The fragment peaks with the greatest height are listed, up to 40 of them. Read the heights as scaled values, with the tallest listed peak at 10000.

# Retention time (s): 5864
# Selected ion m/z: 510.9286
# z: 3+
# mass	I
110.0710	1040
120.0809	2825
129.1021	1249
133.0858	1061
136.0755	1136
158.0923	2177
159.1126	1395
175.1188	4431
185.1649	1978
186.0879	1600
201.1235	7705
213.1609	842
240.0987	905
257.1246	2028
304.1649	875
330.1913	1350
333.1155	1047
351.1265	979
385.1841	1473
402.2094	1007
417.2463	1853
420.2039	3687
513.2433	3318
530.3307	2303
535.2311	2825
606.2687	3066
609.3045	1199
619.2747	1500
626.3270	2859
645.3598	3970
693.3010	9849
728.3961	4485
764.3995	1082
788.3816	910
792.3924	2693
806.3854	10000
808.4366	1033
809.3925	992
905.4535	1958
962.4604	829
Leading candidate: NAAQQLVLSADNMR
Chance of being right: 99%
Other contenders: none
Bonds covered: 11 of 13
Source protein: ESX-1 secretion-associated protein EspB (espB, P9WJD9)
Location: 44-57
Precursor neutral mass: 1529.764 Da
Order taken from the database: N1-A2, N12-M13
Ion assignments:
806.3854 y7
693.3010 y6
201.1235 LS internal
175.1188 y1
420.2039 y3
513.2433 b5
606.2687 y5
626.3270 b6
535.2311 y4
158.0923 a2
257.1246 b3
185.1649 LV-CO internal
905.4535 y8
186.0879 b2
385.1841 b4
609.3045 b6-NH3
788.3816 y7-H2O
240.0987 b3-NH3
213.1609 LV internal
Probably mixed in: DIM[Oxidation]DLLER, 2+, precursor 510.76. Ions: y2 304.1649, y3 417.2463, y4 530.3307, y5 645.3598, y6 792.3924

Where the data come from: organism=Mycobacterium tuberculosis H37Rv. The peptides come from proteins digested with trypsin. Instrument for these spectra: Orbitrap Eclipse.